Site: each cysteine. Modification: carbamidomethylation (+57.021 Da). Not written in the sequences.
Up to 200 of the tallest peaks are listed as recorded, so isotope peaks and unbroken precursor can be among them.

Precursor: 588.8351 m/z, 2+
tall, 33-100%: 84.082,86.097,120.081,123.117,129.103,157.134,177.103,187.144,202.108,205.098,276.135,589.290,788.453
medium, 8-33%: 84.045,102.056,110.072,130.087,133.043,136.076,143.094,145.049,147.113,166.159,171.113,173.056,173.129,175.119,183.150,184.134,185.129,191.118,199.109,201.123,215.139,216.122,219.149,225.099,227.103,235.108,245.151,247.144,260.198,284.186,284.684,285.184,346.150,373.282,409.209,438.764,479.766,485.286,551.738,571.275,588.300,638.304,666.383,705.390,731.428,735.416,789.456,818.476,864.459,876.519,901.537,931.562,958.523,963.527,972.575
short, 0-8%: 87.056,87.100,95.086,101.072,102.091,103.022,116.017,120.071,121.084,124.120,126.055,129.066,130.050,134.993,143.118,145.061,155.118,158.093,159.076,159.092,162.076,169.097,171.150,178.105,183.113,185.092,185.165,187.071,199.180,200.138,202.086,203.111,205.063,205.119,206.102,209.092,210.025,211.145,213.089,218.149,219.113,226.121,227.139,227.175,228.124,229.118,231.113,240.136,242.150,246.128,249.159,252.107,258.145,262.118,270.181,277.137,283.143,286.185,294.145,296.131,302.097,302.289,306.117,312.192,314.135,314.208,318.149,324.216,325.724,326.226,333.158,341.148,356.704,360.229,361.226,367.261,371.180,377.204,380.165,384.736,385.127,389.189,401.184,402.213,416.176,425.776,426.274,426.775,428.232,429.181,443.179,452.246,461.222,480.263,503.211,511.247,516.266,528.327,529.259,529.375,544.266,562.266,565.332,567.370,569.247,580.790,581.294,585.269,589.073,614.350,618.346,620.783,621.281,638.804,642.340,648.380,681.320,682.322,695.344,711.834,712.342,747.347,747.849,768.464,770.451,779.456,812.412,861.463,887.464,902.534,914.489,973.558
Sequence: GFAIGSDGVLLK, very strong
Theoretical neutral mass: 1175.6550 Da
Matched intensity: 32%
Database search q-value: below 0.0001
Precursor neutral mass: 1175.656 Da
Annotated peaks:
| m/z | ion |
|---|---|
| 84.082 | immonium K-NH3 |
| 86.097 | immonium L/I |
| 87.100 | immonium L/I isotope |
| 120.081 | immonium F |
| 121.084 | immonium F isotope |
| 129.103 | y1-H2O+ |
| 130.087 | y1-NH3+ |
| 147.113 | y1+ |
| 177.103 | a2+ |
| 178.105 | a2+ isotope |
| 205.098 | b2+ |
| 206.102 | b2+ isotope |
| 240.136 | int(IGS-H2O) |
| 242.150 | int(AIG) |
| 258.145 | int(IGS) |
| 260.198 | y2+ |
| 270.181 | int(GVL) |
| 276.135 | b3+ |
| 277.137 | b3+ isotope |
| 373.282 | y3+ |
| 428.232 | b5-H2O+ |
| 529.375 | y5+ |
| 731.428 | y7+ |
| 788.453 | y8+ |
| 789.456 | y8+ isotope |
| 901.537 | y9+ |
| 902.534 | y9+ isotope |
| 972.575 | y10+ |

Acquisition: The sample originates from Ectocarpus siliculosus. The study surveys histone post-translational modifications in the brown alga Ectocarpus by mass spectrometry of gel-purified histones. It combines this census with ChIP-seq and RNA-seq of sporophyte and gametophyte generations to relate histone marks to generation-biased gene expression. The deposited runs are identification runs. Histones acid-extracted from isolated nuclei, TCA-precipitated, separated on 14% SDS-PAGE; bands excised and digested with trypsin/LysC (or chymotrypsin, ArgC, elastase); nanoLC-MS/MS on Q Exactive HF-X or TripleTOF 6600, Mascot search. Sample conditions: strain: Ec32; material: histones from isolated nuclei; extract: acid-extracted histones, SDS-PAGE gel band, protease digest. Proteins were proteolysed with trypsin. Fragmentation: HCD; instrument: Q Exactive HF-X.